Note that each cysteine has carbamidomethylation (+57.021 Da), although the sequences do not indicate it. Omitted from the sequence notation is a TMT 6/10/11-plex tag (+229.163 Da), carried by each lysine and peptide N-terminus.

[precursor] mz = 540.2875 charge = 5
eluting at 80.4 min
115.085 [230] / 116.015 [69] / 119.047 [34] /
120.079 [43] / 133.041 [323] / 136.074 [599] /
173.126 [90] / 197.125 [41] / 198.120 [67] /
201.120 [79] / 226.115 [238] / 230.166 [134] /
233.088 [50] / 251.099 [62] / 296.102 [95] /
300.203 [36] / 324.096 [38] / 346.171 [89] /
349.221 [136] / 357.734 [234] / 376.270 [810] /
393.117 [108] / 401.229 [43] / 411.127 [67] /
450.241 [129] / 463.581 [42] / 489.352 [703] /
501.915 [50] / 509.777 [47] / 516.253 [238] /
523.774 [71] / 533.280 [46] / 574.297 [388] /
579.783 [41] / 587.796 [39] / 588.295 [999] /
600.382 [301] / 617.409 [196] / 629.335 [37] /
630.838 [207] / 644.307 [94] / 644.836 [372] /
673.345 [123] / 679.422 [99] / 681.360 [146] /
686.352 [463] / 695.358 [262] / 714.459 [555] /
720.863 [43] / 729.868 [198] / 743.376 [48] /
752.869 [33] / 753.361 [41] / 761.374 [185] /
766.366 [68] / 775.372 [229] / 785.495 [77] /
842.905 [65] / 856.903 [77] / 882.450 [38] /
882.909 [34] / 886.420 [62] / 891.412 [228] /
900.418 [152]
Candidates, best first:
* GNDQVRFELTCYSLAPQIK - confident, 99%
Calculated mass: 2696.4362 Da | Error: -13.0 ppm | Matched intensity: 78% | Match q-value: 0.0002 | Species: Mus musculus | Neutral mass: 2696.401 Da | Order taken from the database: G1-N2
Fragment ions:
| m/z | ion |
|---|---|
| 376.270 | y1+ |
| 489.352 | y2+ |
| 617.409 | y3+ |
| 714.459 | y4+ |
| 357.734 | y4++ |
| 785.495 | y5+ |
| 401.229 | b2+ |
| 516.253 | b3+ |
| 644.307 | b4+ |
| 743.376 | b5+ |
| 450.241 | b6++ |
| 523.774 | b7++ |
| 588.295 | b8++ |
| 644.836 | b9++ |
| 695.358 | b10++ |
| 775.372 | b11++ |
| 856.903 | b12++ |
| 900.418 | b13++ |
| 600.382 | y3-NH3+ |
| 349.221 | y4-NH3++ |
| 882.450 | b6-NH3+ |
| 579.783 | b8-NH3++ |
| 686.352 | b10-H2O++ |
| 766.366 | b11-H2O++ |
| 891.412 | b13-H2O++ |
| 173.126 | SL-CO internal |
| 198.120 | PQ-CO internal |
| 201.120 | SL internal |
| 226.115 | PQ internal |
| 233.088 | YS-H2O internal |
| 251.099 | YS internal |
| 296.102 | CY-CO internal |
| 324.096 | CY internal |
| 393.117 | CYS-H2O internal |
| 411.127 | CYS internal |
| 120.079 | imm F |
| 133.041 | imm C(cam) |
| 136.074 | imm Y |
| 230.166 | cleaved tag |

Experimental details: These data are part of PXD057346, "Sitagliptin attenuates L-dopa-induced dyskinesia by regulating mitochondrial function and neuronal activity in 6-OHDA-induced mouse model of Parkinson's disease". Taxon: Mus musculus. Experimental condition: run type: fraction series; material: striatum; mixed conditions: vehicle + L-dopa and sitagliptin + L-dopa; fraction: fraction 11. Proteins were subjected to digestion with trypsin. Recorded with HCD fragmentation (instrument: Orbitrap Exploris 240).